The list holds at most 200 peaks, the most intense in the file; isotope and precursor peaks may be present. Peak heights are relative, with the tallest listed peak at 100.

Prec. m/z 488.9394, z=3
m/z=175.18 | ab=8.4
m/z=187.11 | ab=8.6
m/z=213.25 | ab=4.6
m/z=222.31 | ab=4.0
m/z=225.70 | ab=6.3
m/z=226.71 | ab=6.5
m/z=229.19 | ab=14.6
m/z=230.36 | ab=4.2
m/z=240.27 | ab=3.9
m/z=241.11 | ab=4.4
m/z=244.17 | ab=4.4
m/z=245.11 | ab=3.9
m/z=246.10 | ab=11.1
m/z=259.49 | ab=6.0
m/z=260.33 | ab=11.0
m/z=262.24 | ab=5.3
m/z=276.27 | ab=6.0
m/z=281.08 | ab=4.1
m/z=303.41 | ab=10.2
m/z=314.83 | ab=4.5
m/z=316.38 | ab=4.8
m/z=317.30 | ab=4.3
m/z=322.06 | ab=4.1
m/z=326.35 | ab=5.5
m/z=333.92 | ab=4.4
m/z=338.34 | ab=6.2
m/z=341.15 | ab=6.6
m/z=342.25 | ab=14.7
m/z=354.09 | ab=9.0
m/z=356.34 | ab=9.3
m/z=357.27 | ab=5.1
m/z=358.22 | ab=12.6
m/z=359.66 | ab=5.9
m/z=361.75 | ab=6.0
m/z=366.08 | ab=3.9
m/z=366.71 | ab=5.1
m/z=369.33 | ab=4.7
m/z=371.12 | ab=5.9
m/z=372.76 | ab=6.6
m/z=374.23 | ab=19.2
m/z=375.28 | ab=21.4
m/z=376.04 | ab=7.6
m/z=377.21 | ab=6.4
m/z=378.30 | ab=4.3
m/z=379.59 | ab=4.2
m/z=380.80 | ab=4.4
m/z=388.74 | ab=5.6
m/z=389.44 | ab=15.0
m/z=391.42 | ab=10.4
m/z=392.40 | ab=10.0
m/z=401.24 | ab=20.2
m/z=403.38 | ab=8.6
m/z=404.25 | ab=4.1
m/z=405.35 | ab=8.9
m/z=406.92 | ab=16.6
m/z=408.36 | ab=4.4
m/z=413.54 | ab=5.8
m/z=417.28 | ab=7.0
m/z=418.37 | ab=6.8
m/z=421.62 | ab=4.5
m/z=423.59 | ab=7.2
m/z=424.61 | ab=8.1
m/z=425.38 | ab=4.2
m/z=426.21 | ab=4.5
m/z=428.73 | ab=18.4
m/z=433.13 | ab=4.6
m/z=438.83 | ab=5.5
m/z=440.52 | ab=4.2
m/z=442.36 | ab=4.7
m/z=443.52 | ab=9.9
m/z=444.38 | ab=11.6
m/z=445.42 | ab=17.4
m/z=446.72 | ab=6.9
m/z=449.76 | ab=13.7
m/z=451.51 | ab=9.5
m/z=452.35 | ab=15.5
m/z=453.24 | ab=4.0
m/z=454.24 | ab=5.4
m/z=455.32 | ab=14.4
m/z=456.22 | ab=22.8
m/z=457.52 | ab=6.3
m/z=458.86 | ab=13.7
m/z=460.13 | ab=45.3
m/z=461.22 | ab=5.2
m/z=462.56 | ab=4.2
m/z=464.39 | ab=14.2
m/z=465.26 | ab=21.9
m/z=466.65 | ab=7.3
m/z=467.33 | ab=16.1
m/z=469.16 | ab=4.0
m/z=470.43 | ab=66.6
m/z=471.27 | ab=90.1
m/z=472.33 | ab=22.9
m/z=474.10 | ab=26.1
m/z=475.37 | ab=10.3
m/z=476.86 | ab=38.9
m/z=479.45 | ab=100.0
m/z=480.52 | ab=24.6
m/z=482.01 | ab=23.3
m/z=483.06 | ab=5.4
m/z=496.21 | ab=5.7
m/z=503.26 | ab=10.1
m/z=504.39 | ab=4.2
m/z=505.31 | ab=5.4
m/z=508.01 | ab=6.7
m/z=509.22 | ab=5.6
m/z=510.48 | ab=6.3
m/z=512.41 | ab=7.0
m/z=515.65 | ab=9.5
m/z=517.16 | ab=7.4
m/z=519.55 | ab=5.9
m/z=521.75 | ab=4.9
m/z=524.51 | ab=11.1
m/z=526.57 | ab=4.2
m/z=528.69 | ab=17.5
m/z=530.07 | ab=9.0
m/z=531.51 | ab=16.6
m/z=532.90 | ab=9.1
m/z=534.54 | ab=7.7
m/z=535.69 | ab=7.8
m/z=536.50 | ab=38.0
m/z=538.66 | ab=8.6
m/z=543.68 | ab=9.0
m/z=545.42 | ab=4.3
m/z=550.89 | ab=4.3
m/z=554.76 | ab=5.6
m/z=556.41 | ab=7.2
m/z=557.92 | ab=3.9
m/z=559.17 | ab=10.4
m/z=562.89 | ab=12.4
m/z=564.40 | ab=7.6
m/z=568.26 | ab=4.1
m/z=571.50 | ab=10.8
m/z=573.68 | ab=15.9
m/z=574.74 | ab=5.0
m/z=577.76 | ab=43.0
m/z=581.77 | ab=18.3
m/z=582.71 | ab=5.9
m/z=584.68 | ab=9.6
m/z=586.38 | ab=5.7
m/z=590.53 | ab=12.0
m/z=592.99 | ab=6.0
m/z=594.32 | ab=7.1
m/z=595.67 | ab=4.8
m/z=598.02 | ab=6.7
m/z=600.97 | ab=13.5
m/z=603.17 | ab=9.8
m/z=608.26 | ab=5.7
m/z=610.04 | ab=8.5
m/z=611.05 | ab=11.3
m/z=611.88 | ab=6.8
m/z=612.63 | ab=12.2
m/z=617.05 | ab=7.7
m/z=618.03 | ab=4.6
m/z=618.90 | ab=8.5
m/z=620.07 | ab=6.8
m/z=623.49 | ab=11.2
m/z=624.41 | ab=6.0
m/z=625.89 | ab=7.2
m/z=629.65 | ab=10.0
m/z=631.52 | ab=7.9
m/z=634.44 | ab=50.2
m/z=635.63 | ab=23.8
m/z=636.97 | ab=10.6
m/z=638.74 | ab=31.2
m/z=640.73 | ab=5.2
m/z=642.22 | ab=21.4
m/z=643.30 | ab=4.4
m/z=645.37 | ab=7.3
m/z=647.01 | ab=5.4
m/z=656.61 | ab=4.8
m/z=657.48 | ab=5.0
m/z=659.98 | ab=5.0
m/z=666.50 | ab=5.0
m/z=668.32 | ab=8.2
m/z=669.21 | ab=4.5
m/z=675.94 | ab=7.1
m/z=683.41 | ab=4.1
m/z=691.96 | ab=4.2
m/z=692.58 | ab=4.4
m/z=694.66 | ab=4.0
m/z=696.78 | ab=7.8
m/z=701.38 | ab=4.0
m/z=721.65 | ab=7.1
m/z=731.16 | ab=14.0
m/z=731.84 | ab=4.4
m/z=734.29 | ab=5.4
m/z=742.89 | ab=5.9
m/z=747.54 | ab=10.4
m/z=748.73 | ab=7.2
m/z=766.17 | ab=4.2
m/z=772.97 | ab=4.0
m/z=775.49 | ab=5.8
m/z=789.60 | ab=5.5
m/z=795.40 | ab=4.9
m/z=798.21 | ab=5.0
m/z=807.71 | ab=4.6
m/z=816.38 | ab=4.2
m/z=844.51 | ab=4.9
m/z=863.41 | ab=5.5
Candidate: SSATTAPVTIFITR
Certainty: very likely
Other contenders: none close
Modifications: none
Molecular formula: C65H109N17O21
Precursor error: -1.4 ppm
Cleavages seen: 6 of 13
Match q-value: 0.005
Residues the ladder does not order: S1-A3, T4-A6, P7-V8, I12-R14
What each peak is: [(175.18, "y1 or b2"), (246.10, "b3"), (358.22, "b8 2+"), (389.44, "y3"), (474.10, "y8 2+"), (536.50, "y4"), (816.38, "b9")]

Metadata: Organism(s): Magallana gigas. Protease used: trypsin. MS/MS fragmentation: CID. Fragment masses are of low resolution, good to about 0.5 m/z.